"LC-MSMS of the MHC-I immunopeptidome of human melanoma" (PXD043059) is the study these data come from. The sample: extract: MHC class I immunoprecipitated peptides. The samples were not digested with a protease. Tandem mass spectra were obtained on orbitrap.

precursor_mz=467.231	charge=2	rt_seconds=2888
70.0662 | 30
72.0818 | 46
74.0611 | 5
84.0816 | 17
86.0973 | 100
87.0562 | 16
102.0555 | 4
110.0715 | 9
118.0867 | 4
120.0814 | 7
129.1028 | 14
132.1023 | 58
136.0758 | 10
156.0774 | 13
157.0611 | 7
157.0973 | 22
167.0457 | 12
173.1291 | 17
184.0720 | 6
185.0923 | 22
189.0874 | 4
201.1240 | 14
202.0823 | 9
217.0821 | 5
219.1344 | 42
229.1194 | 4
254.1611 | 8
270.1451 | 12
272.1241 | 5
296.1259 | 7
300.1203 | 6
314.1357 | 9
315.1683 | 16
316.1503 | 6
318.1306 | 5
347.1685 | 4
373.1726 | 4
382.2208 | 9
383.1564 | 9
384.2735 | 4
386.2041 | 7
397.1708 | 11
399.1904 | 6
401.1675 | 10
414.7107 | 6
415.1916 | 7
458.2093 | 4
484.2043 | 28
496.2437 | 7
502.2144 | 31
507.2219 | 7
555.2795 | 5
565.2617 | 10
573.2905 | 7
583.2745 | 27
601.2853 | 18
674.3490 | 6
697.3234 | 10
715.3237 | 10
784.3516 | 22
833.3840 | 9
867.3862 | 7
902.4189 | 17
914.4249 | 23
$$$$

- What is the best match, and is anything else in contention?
  SEVDGLNSL
Probability correct: 90%
Also possible: DGEVTVGGSI, 5%

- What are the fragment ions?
  86.0973 imm. L/I, 132.1023 y(1), 72.0818 imm. V, 219.1344 y(2), 583.2745 b(6)-H2O, 784.3516 b(8)-H2O, 601.2853 b(6), 315.1683 y(3)-H2O, 87.0562 imm. N, 201.1240 y(2)-H2O, 401.1675 internal EVDG, 715.3237 b(7), 697.3234 b(7)-H2O, 202.0823 internal NS, 573.2905 a(6), 316.1503 b(3), 184.0720 internal NS-H2O, 217.0821 b(2), 272.1241 internal VDG, 102.0555 imm. E, 229.1194 internal EV, 189.0874 a(2)

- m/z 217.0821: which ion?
  Peak at m/z 217.0821, assigned b(2): the first 2 residues (SE), charge 1+.